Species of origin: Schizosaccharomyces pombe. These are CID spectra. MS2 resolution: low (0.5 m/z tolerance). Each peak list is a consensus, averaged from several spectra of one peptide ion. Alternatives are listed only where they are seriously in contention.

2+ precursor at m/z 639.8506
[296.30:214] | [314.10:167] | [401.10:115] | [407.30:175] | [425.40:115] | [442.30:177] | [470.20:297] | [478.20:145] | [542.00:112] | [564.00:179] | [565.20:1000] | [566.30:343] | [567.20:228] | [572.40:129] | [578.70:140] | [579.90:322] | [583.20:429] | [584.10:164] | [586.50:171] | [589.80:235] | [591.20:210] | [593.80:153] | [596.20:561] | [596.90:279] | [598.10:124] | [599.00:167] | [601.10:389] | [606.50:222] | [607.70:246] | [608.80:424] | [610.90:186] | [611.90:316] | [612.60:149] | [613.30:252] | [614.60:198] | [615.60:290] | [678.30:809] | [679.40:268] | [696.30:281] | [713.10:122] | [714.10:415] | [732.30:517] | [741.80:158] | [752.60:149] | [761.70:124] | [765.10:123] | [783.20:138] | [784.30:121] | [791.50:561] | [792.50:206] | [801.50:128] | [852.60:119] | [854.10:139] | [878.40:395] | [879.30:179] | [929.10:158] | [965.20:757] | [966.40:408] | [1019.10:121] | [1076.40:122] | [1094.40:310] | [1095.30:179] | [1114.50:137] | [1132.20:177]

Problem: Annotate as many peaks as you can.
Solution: 407.30 (y3); 478.20 (y4); 565.20 (y5); 678.30 (y6); 791.50 (y7); 878.40 (y8); 965.20 (y9); 1094.40 (y10); 596.20 (y11^2); 314.10 (b3); 401.10 (b4); 601.10 (b6); 714.10 (b7); 583.20 (b6-18); 696.30 (b7-18); 783.20 (b8-18); 1114.50 (b11-18); 566.30 (y5 iso1); 584.10 (b6-18 iso1); 679.40 (y6 iso1); 792.50 (y7 iso1); 879.30 (y8 iso1); 1095.30 (y10 iso1)

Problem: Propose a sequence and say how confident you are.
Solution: SPESSLLSAFIK (almost certain, 99%)

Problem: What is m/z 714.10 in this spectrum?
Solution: The peak at m/z 714.10 belongs to b7, i.e. the first 7 residues (SPESSLL), charge 1+.

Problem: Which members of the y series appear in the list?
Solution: y3, y4, y5, y6, y7, y8, y9, y10 and y11.